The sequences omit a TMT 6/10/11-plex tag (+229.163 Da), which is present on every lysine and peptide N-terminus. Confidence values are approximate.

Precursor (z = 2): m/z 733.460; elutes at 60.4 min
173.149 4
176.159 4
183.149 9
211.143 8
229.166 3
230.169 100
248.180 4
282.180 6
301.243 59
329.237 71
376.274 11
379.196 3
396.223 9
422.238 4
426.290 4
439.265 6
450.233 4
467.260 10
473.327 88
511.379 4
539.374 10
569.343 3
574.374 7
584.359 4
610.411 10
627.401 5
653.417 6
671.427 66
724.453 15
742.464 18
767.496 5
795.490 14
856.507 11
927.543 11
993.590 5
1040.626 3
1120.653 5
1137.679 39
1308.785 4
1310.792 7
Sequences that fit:
* VPLANAPTPK, almost certain, 99%
Mods: only the fixed ones; Elemental formula: C62[13C]8H118N14[15N]2O17; Calculated mass: 1464.9070 Da; Intensity explained: 92%; Bonds covered: 9 of 9; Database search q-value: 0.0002; From protein: Receptor expression enhancing protein A, isoform I (ReepA, A0A0B4JCU3); Location: 96-105; Residues the ladder does not order: none
Fragment assignments: 183.149 (internal PL-CO) | 211.143 (internal PL) | 230.169 (tag ion) | 282.180 (internal PLA) | 301.243 (a1) | 329.237 (b1) | 376.274 (y1) | 396.223 (internal PLAN) | 426.290 (b2) | 467.260 (internal PLANA) | 473.327 (y2) | 511.379 (a3) | 539.374 (b3) | 569.343 (y9^2) | 574.374 (y3) | 610.411 (b4) | 653.417 (y4-H2O) | 671.427 (y4) | 724.453 (b5) | 742.464 (y5) | 767.496 (a6) | 795.490 (b6) | 856.507 (y6) | 927.543 (y7) | 993.590 (b8) | 1040.626 (y8) | 1120.653 (y9-NH3) | 1137.679 (y9)

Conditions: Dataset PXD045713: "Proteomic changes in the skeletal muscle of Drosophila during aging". The biological material was derived from Drosophila melanogaster. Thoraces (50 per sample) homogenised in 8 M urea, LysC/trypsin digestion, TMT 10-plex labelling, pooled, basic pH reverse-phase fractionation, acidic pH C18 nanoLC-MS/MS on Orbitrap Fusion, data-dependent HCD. Sample conditions: run type: fraction series; strain: w1118; material: thorax (skeletal muscle), male; mixed conditions: age 1 week and 8 weeks; fraction: 5. Proteolysis: trypsin. Spectra from Orbitrap Fusion, fragmentation method HCD.